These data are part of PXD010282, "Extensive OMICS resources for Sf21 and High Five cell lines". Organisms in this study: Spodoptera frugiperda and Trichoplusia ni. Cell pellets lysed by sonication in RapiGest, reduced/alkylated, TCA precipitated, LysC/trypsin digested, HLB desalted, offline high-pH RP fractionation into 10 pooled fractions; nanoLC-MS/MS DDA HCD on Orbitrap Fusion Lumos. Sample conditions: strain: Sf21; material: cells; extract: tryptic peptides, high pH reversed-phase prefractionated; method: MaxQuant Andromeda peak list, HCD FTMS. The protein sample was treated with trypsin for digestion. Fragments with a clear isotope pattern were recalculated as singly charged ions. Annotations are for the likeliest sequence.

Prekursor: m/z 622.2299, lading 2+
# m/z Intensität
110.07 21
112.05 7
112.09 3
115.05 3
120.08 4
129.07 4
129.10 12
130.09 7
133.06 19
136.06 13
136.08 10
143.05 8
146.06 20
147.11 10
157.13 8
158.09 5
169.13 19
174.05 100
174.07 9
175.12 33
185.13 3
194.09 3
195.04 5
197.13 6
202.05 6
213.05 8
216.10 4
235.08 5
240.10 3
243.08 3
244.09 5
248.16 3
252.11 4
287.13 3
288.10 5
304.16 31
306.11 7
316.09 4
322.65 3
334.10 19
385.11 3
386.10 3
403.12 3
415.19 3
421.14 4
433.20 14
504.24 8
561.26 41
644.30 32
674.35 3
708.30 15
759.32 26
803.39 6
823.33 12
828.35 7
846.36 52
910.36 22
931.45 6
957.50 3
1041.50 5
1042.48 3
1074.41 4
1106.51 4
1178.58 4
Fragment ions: 846.36 [y8-CH4SO], 561.26 [y5], 175.12 [y1], 644.30 [y6-CH4SO], 304.16 [y2], 759.32 [y7-CH4SO], 910.36 [y8], 334.10 [b2], 708.30 [y6], 433.20 [y3], 823.33 [y7], 504.24 [y4], 306.11 [a2], 158.09 [y1-NH3], 421.14 [b3], 316.09 [b2-H2O], 287.13 [y2-NH3], 403.12 [b3-H2O], 112.09 [immonium R-NH3], 415.19 [y3-H2O]
Top candidate: DW[Dioxidation]SDM[Oxidation]GAEER 90%
PTMs: dioxidation on W2 and oxidation on M5 | Formula: C48H70N14O23S | Monoisotopic mass: 1242.4459 Da | Explained intensity: 46% | Cleavages seen: 8 of 9 | Neutral mass: 1242.445 Da | Stretches of unproven order: D1-W2